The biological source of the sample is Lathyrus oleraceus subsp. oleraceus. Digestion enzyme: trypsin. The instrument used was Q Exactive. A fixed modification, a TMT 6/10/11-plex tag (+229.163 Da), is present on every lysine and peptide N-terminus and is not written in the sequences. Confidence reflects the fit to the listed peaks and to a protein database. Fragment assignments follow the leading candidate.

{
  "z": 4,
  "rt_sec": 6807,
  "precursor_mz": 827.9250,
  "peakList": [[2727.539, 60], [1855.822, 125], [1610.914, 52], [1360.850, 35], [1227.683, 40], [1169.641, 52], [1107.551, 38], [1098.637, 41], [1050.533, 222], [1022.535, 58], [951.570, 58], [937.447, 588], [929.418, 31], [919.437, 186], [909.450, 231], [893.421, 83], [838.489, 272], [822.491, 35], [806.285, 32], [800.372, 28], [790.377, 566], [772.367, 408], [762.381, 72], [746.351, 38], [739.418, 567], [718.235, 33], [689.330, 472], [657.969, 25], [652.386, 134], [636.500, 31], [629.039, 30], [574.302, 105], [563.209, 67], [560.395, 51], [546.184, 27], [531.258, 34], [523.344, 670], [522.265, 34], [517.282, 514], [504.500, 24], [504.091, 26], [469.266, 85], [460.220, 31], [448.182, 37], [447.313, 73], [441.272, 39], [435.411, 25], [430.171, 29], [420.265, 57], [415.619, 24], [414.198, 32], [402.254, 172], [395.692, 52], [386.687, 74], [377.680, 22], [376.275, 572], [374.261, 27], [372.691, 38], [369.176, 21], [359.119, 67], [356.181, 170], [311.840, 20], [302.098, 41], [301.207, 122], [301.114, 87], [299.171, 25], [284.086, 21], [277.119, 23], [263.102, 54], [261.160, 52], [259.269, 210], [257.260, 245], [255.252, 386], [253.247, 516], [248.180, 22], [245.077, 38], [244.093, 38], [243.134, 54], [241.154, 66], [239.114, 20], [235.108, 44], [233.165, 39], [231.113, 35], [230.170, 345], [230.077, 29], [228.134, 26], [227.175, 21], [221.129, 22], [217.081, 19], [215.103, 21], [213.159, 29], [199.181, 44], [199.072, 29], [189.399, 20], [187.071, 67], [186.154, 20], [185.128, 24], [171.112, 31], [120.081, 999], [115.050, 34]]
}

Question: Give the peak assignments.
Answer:
y1	376.275
y2	523.344
y3	652.386
y4	739.418
y5	838.489
y6	951.570
y7	1098.637
y8	1227.683
b1	301.207
b2	402.254
b3	517.282
b4	574.302
b5	689.330
b6	790.377
b7	937.447
b8	1050.533
b9	1107.551
b16	1855.822
b6-H2O	772.367
b7-H2O	919.437
a2	374.261
a6	762.381
a7	909.450
a8	1022.535
int(GG)	115.050
int(LG)	171.112
int(AL)	185.128
int(GE)	187.071
int(TN(+0.98)-H2O)	199.072
int(LL-CO)	199.181
int(LV)	213.159
int(TN(+0.98))	217.081
int(LL)	227.175
int(LGG)	228.134
int(DN)	230.077
int(FL-CO)	233.165
int(DF-CO)	235.108
int(LE)	243.134
int(GGE)	244.093
int(ED)	245.077
int(FL)	261.160
int(DF)	263.102
int(EF)	277.119
int(GED-H2O)	284.086
int(NAL)	299.171
int(DNA)	301.114
int(GED)	302.098
int(GGED)	359.119
int(DNAL)	414.198
int(FDNA)	448.182
imm. F	120.081
intact tag	230.170

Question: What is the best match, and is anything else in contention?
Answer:
#1 ATN(+0.98)GDTFLGGEDFDNALLEFLVSEFK - 99%

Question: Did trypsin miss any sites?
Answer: No.